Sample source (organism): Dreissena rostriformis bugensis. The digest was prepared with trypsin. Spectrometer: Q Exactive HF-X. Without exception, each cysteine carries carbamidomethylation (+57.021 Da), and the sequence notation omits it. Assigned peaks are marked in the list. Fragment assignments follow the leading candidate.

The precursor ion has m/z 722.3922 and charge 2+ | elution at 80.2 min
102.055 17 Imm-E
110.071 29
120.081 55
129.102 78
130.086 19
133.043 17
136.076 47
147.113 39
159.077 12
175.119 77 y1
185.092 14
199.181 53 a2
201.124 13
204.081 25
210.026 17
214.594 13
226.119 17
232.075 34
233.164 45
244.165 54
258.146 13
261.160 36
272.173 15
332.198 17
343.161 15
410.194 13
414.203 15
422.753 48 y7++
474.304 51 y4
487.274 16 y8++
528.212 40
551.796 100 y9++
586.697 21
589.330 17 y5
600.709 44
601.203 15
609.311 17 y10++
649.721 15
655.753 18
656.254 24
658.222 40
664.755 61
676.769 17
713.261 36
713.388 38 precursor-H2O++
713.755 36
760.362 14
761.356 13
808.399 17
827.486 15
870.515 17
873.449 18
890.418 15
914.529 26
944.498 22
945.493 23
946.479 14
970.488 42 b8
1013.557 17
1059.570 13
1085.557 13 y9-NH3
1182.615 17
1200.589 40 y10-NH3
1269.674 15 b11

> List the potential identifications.
- IIDEEVRDIVSR | 99%

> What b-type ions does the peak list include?
b8 and b11.

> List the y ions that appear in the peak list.
y1, y4, y5, y7, y8, y9 and y10.